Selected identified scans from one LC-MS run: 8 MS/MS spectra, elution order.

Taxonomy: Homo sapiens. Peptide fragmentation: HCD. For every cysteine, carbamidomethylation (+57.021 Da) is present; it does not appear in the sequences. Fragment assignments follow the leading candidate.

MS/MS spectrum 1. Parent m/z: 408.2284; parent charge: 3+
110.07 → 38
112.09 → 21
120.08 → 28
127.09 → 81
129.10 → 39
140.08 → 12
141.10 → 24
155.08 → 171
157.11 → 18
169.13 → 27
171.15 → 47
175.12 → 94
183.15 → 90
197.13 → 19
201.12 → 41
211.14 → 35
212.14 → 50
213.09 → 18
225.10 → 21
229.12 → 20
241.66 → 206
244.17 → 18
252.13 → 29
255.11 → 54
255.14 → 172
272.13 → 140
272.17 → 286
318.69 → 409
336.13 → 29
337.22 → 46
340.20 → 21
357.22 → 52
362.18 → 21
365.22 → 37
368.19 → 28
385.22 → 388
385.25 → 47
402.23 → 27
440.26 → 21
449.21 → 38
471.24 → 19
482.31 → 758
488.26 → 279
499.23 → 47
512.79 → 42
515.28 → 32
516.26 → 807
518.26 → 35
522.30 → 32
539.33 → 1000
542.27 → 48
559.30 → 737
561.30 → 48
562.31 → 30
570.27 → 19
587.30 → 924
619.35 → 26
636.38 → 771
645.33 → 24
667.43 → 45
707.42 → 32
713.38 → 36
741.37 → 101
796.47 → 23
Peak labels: 175.12 y1; 272.17 y2; 385.25 y3; 482.31 y4; 241.66 y4(2+); 539.33 y5; 636.38 y6; 318.69 y6(2+); 707.42 y7; 157.11 y1-H2O; 255.14 y2-NH3; 522.30 y5-NH3; 619.35 y6-NH3; 129.10 a1; 402.23 prec-H2O(3+); 127.09 internal PG-CO; 155.08 internal PG; 183.15 internal PL-CO; 201.12 internal DL-CO; 211.14 internal PL; 229.12 internal DL; 252.13 internal PGP; 365.22 internal PGPL; 112.09 imm R-NH3
Interpretation: [Carbamyl]-LDLMAPGPLPR [high, 90%]

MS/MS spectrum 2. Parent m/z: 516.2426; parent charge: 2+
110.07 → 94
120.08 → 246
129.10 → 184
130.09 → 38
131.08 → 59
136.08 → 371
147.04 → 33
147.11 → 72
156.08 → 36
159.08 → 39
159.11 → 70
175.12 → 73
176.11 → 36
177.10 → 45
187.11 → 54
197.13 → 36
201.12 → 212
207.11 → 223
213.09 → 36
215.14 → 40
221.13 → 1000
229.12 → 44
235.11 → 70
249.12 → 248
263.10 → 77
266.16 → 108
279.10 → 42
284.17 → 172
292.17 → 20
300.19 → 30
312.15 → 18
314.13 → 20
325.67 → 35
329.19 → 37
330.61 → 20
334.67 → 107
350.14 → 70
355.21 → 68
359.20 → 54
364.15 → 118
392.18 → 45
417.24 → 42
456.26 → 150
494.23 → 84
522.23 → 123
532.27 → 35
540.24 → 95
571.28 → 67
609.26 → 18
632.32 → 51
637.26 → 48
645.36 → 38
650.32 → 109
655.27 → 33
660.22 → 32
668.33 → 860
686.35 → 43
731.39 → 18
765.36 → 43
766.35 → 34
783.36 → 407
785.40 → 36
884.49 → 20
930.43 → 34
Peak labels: 147.11 y1; 284.17 y2; 355.21 y3; 456.26 y4; 571.28 y5; 668.33 y6; 334.67 y6(2+); 783.36 y7; 392.18 y7(2+); 930.43 y8; 249.12 b2; 364.15 b3; 129.10 y1-H2O; 130.09 y1-NH3; 266.16 y2-H2O; 650.32 y6-H2O; 325.67 y6-H2O(2+); 765.36 y7-H2O; 221.13 a2; 213.09 internal DP; 235.11 internal FD-CO; 263.10 internal FD; 314.13 internal PDT; 522.23 internal PDTAH; 110.07 imm H; 120.08 imm F
Interpretation: TFDPDTAHK [very high, 99%]

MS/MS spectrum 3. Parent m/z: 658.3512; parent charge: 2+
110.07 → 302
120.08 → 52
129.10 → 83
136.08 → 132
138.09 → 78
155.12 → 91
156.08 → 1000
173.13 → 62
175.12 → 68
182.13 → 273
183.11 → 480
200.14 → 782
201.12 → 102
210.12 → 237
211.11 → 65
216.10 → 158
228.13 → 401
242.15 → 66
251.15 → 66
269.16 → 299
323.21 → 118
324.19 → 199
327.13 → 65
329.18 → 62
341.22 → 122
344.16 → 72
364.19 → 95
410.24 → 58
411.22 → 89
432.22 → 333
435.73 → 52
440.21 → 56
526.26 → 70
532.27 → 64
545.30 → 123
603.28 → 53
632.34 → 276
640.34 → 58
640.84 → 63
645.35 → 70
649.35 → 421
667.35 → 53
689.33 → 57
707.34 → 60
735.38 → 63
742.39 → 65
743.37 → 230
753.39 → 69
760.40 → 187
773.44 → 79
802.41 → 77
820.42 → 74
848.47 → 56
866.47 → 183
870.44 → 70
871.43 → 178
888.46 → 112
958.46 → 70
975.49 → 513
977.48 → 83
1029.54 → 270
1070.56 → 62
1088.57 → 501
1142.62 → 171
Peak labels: 156.08 y1; 269.16 y2; 432.22 y3; 632.34 y5; 760.40 y6; 888.46 y7; 975.49 y8; 1088.57 y9; 228.13 b2; 341.22 b3; 251.15 y2-H2O; 742.39 y6-H2O; 743.37 y6-NH3; 870.44 y7-H2O; 871.43 y7-NH3; 435.73 y7-H2O(2+); 958.46 y8-NH3; 1070.56 y9-H2O; 210.12 b2-H2O; 211.11 b2-NH3; 323.21 b3-H2O; 324.19 b3-NH3; 410.24 b4-H2O; 411.22 b4-NH3; 667.35 b6-NH3; 753.39 b7-H2O; 866.47 b8-H2O; 1029.54 b9-H2O; 1142.62 b10-H2O; 200.14 a2; 649.35 prec-H2O(2+); 173.13 internal LS-CO; 183.11 internal LS-H2O; 201.12 internal LS; 216.10 internal SQ; 329.18 internal LSQ; 344.16 internal SQQ; 364.19 internal SLY; 110.07 imm H; 136.08 imm Y
Interpretation: QVLSQQSLYLH [very high, 99%]

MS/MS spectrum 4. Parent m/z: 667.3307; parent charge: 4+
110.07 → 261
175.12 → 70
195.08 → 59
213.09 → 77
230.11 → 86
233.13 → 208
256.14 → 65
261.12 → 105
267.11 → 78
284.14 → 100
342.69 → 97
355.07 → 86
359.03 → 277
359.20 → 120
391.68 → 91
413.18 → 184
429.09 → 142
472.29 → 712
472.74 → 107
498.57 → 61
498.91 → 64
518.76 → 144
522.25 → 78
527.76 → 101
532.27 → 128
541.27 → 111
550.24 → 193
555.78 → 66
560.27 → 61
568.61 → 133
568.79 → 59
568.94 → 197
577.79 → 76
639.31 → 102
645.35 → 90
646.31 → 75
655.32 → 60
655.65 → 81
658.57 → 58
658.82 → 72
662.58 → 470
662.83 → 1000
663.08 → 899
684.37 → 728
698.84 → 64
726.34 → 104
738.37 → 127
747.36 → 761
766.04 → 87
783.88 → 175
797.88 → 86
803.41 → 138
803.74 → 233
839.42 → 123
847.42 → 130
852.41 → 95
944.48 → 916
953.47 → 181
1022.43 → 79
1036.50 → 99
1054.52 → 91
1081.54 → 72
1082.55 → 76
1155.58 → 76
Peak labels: 175.12 y1; 359.20 y3; 472.29 y4; 684.37 y6; 342.69 y6(2+); 847.42 y7; 944.48 y8; 472.74 y8(2+); 1081.54 y9; 541.27 y9(2+); 698.84 y11(2+); 747.36 y12(2+); 498.57 y12(3+); 797.88 y13(2+); 803.41 y20(3+); 532.27 y9-H2O(2+); 953.47 b8-H2O; 1054.52 b9-H2O; 527.76 b9-H2O(2+); 1155.58 b10-H2O; 662.83 prec-H2O(4+); 663.08 prec-NH3(4+); 213.09 internal PD; 233.13 internal PY-CO; 256.14 internal PW-CO; 261.12 internal PY; 267.11 internal EH; 284.14 internal PW; 413.18 internal PWE; 550.24 internal PWEH; 110.07 imm H; 498.91 y12(3+) 13C; 803.74 y20(3+) 13C; 1082.55 y9 13C
Interpretation: EENRKVTNTTPWEHPYPDLPSR [very high, 99%]

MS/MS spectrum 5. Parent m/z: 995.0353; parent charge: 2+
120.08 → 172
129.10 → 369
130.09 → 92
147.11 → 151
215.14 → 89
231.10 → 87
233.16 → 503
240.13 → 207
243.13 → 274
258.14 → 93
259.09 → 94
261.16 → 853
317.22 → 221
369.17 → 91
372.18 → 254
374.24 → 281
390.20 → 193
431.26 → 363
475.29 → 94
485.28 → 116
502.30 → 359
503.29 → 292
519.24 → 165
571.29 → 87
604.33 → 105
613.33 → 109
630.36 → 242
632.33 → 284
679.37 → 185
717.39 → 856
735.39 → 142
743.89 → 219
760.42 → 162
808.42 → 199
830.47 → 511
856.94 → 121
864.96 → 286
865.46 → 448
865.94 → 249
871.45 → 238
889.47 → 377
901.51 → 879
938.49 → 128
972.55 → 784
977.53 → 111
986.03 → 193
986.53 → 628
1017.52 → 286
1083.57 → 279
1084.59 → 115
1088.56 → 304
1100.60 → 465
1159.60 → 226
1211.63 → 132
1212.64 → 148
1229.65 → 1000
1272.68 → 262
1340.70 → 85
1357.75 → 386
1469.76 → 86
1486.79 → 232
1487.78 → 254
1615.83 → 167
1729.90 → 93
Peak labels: 147.11 y1; 317.22 y3; 431.26 y4; 502.30 y5; 630.36 y6; 717.39 y7; 830.47 y8; 901.51 y9; 972.55 y10; 1100.60 y11; 1229.65 y12; 1357.75 y13; 679.37 y13(2+); 1486.79 y14; 743.89 y14(2+); 1615.83 y15; 808.42 y15(2+); 864.96 y16(2+); 938.49 y17(2+); 261.16 b2; 374.24 b3; 503.29 b4; 632.33 b5; 760.42 b6; 889.47 b7; 1017.52 b8; 1088.56 b9; 1159.60 b10; 1272.68 b11; 1487.78 b13; 1729.90 b16; 129.10 y1-H2O; 130.09 y1-NH3; 613.33 y6-NH3; 1083.57 y11-NH3; 1211.63 y12-H2O; 1212.64 y12-NH3; 1340.70 y13-NH3; 485.28 b4-H2O; 871.45 b7-H2O; 1469.76 b13-H2O; 735.39 b13-H2O(2+); 856.94 b16-NH3(2+); 233.16 a2; 475.29 a4; 604.33 a5; 986.03 prec-H2O(2+); 986.53 prec-NH3(2+); 215.14 internal LE-CO; 231.10 internal EE-CO; 240.13 internal EK-H2O; 243.13 internal LE; 258.14 internal EK; 259.09 internal EE; 372.18 internal LEE; 390.20 internal FLE; 519.24 internal FLEE; 120.08 imm F; 865.46 y16(2+) 13C
Interpretation: LFLEEKEQAALSQANGIK [very high, 99%]

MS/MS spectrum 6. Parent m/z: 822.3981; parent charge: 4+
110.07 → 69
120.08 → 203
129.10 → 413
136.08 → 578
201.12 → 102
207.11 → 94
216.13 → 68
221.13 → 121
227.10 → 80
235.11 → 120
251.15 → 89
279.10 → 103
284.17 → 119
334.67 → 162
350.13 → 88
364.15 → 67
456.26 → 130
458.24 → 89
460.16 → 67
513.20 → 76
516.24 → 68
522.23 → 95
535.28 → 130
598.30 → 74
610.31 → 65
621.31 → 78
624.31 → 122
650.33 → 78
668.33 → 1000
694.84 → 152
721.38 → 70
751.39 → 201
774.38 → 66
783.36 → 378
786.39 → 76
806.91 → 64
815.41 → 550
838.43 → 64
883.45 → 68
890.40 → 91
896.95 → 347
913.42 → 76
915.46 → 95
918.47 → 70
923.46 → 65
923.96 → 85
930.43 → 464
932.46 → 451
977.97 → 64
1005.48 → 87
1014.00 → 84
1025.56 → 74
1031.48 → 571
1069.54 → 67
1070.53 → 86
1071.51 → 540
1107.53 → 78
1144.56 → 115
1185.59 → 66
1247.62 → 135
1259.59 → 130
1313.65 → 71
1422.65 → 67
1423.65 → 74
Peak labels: 284.17 y2; 456.26 y4; 668.33 y6; 334.67 y6(2+); 783.36 y7; 930.43 y8; 1031.48 y9; 516.24 y9(2+); 1144.56 y10; 1259.59 y11; 1422.65 y12; 621.31 b11(2+); 694.84 b12(2+); 751.39 b13(2+); 815.41 b14(2+); 896.95 b15(2+); 598.30 b15(3+); 932.46 b16(2+); 1014.00 b17(2+); 1071.51 b18(2+); 129.10 y1-H2O; 650.33 y6-H2O; 806.91 b14-NH3(2+); 923.46 b16-H2O(2+); 1005.48 b17-NH3(2+); 207.11 internal YA-CO; 216.13 internal SK; 227.10 internal PE; 235.11 internal YA; 279.10 internal YD; 350.13 internal AYD; 364.15 internal TFD; 513.20 internal YAYD; 522.23 internal PDTAH; 110.07 imm H; 120.08 imm F; 136.08 imm Y; 923.96 b16-H2O(2+) 13C; 1423.65 y12 13C
Interpretation: TSKPEPSTREQFLQYAYDITFDPDTAHK with an M+1 precursor [high, 90%]

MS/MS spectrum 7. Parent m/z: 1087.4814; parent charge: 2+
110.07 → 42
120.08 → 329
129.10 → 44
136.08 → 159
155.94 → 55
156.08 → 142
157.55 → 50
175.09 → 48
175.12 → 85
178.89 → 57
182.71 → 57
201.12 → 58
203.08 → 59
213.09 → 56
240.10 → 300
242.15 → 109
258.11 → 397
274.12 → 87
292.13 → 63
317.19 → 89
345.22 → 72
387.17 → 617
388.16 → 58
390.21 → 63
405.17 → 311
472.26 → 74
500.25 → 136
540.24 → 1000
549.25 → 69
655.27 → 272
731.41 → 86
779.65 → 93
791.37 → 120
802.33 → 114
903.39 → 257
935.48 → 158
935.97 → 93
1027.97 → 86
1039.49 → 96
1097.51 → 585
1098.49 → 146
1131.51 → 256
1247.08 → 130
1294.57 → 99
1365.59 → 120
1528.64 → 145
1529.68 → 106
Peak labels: 156.08 y1; 540.24 y5; 655.27 y6; 802.33 y7; 903.39 y8; 1131.51 y10; 1294.57 y11; 1365.59 y12; 1528.64 y13; 258.11 b2; 405.17 b3; 240.10 b2-H2O; 387.17 b3-H2O; 388.16 b3-NH3; 500.25 b4-H2O; 791.37 b6-H2O; 213.09 internal DP; 242.15 internal LQ; 110.07 imm H; 120.08 imm F; 136.08 imm Y
Interpretation: EQFLQYAYDITFDPDTAH [high, 90%]

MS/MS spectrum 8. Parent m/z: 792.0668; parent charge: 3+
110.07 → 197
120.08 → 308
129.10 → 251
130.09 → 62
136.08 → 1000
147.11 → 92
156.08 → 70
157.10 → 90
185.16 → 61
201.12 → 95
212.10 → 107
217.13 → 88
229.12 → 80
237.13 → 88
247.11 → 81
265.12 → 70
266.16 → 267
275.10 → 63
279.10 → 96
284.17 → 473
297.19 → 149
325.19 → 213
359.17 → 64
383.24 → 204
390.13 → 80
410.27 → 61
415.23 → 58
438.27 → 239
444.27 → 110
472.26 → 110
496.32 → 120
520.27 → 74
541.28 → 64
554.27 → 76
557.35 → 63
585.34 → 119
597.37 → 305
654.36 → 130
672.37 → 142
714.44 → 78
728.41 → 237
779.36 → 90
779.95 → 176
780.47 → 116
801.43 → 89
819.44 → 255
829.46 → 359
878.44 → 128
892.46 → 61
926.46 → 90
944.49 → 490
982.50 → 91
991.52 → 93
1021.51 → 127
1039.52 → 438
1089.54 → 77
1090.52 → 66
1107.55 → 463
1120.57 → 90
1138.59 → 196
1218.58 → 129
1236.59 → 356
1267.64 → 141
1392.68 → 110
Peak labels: 147.11 y1; 284.17 y2; 383.24 y3; 496.32 y4; 597.37 y5; 728.41 y6; 829.46 y7; 415.23 y7(2+); 944.49 y8; 1107.55 y9; 1236.59 y10; 1392.68 y12; 359.17 b4; 472.26 b5; 585.34 b6; 672.37 b7; 819.44 b8; 982.50 b9; 1039.52 b10; 1138.59 b11; 1267.64 b12; 129.10 y1-H2O; 130.09 y1-NH3; 266.16 y2-H2O; 1089.54 y9-H2O; 1090.52 y9-NH3; 1218.58 y10-H2O; 654.36 b7-H2O; 801.43 b8-H2O; 1021.51 b10-H2O; 217.13 a2; 157.10 internal GV; 201.12 internal LS; 212.10 internal PGG; 237.13 internal VH; 279.10 internal YD; 325.19 internal PGGI; 438.27 internal PGGIL; 110.07 imm H; 120.08 imm F; 136.08 imm Y
Interpretation: FPGGILSFYGVEYDTMTLVHK [high, 85%]; alternatively PFGGILSFYGVEYDTMTLVHK [very low, 15%]
The order of two neighbouring residues is in doubt.